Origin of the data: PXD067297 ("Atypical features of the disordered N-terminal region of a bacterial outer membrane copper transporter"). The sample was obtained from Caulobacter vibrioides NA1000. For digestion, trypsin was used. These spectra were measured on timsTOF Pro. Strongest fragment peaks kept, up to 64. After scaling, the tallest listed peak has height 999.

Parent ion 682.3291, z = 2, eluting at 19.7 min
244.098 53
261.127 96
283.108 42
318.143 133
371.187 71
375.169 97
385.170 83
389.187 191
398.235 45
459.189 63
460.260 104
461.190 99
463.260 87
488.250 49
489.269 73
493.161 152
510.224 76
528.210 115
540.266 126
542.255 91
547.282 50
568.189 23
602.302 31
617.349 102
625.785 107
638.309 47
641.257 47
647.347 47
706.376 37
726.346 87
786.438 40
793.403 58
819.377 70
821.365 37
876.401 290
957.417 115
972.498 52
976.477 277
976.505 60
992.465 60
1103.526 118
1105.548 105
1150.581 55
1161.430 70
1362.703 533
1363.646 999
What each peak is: 647.347 (y7+) | 819.377 (y9+) | 876.401 (y10+) | 1103.526 (y13+) | 625.785 (y14++) | 261.127 (b2+) | 318.143 (b3+) | 389.187 (b4+) | 488.250 (b5+) | 602.302 (b7+) | 460.260 (a5+) | 1363.646 (parent+) | 375.169 (M(+15.99)GAV internal)
Candidate: LM(+15.99)GAVGGDDSGAGLK (confident)
PTMs: oxidation on M2 | Formula: C55H94N16O22S | Monoisotopic mass: 1362.6449 Da | Error: -0.9 ppm | Explained intensity: 43% | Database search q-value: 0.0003 | Observed mass: 1362.644 Da